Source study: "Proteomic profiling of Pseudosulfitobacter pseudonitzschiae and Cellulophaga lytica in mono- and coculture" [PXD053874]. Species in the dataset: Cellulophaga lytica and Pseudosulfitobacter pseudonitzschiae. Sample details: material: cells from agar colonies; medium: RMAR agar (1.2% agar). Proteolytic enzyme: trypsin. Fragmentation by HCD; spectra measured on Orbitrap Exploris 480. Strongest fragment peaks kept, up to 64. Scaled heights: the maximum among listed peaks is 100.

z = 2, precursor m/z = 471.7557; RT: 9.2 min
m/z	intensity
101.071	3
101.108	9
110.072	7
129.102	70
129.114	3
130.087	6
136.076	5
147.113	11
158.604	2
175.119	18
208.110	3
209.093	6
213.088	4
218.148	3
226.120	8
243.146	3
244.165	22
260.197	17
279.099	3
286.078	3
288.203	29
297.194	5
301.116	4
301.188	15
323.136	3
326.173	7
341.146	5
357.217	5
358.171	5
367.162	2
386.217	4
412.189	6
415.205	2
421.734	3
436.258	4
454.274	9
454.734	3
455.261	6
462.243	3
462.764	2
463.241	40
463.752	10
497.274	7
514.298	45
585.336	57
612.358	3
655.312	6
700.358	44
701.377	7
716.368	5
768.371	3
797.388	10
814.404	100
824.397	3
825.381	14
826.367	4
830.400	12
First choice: KNDAPELR
Posterior probability: 0.99
Chemical formula: C39H67N13O14
Monoisotopic mass: 941.4930 Da
Mass error: +4.0 ppm
Matched intensity: 55%
Species: Cellulophaga lytica
Observed mass: 941.497 Da
Stretches of unproven order: P5-E6
Fragment ions:
175.119 → y1 +R
288.203 → y2 +L
514.298 → y4 +PE
585.336 → y5 +A
700.358 → y6 +D
814.404 → y7 +N
243.146 → b2 +KN
358.171 → b3 +D
655.312 → b6 +APE
497.274 → y4-NH3
226.120 → b2-NH3
341.146 → b3-NH3
101.108 → a1
463.241 → precursor-NH3++
301.116 → int. NDA
129.114 → immonium R